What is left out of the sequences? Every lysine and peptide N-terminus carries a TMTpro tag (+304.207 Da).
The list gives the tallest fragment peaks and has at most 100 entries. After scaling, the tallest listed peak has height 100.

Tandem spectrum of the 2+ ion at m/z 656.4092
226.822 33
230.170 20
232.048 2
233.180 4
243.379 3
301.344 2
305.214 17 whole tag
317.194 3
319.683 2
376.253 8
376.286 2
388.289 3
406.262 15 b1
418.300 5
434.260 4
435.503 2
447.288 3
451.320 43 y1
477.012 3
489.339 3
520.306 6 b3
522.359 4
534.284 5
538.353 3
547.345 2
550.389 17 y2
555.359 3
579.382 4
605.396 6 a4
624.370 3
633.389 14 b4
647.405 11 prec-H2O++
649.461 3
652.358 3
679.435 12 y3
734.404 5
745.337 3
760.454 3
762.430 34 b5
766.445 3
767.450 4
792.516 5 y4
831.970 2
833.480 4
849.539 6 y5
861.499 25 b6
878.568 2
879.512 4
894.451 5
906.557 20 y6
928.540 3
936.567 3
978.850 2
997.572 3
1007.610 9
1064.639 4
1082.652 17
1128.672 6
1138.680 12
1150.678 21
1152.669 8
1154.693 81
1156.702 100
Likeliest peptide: TGGLEVK - 99%
Error: -1.3 ppm | Bond coverage: 6 of 6 | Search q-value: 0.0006 | Protein match: Cytochrome c domain-containing protein (Bd2327, Q6MKQ8) | Protein positions: 30-36 | Order taken from the database: none

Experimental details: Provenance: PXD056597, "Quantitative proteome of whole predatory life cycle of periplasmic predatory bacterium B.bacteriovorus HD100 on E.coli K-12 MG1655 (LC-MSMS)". The analysed material came from Bdellovibrio bacteriovorus HD100. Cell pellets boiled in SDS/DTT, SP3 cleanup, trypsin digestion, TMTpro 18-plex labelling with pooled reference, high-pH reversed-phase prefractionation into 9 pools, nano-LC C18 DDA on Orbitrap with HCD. Sample conditions: strain: HD100 and K-12 MG1655; material: cell pellet; genotype: wild type; medium: Ca/HEPES buffer. Proteolysis: trypsin. Mass spectrometer used: Orbitrap Fusion Lumos.